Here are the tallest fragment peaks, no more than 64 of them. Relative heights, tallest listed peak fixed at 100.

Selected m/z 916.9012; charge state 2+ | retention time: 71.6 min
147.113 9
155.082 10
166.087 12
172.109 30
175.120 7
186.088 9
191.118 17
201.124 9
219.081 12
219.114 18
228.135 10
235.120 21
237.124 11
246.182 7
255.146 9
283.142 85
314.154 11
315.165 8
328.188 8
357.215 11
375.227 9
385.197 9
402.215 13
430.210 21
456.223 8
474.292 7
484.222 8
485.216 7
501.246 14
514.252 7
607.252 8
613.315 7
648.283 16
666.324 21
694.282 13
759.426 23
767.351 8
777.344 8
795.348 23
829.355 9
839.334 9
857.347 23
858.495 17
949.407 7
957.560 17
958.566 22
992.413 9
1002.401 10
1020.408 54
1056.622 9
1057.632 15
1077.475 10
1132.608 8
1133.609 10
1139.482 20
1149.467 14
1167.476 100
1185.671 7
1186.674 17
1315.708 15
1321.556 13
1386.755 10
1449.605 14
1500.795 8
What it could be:
1) AGEDPHSYYFPGQFAF [99%]
Modifications: none; Formula: C88H109N19O25; Monoisotopic mass: 1831.7842 Da; Precursor mass error: +2.0 ppm; Matched intensity: 53%; Backbone bonds with an ion: 9 of 15; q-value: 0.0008; Protein match: Retinoic acid receptor responder protein 2 (RARRES2, A0A6J2BA36); Protein positions: 204-219; Protein's organism: Zalophus californianus; Observed mass: 1831.788 Da; Order not fixed by the main ion series: A1-H6, P11-G12
Fragment ions:
1167.48  b10
283.14  internal PGQ
1020.41  b9
857.35  b8
795.35  internal PHSYYF
666.32  y6
430.21  internal FPGQ
1139.48  a10
219.11  y2-H2O
648.28  internal PHSYY
1149.47  b10-H2O
501.25  internal PGQFA
1449.61  b13
1321.56  b12
694.28  b7
166.09  y1
237.12  y2
1002.40  b9-H2O
829.36  a8
839.33  b8-H2O
992.41  a9
607.25  b6
485.22  internal PHSY

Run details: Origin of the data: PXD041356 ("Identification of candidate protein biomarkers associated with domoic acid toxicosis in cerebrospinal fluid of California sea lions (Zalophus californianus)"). Sample source (organism): Zalophus californianus. Proteomics of cerebrospinal fluid from stranded California sea lions to find candidate biomarkers of domoic acid toxicosis. Animals were grouped as acute toxicosis (n=8), chronic toxicosis (n=19) or no toxicosis (n=13), with 40 post-mortem CSF samples analysed label-free. Recorded for this sample: material: cerebrospinal fluid; setting: stranded animals in rehabilitation, collected post-mortem. The proteins were cleaved with trypsin. Note that the instrument was Orbitrap Fusion Lumos.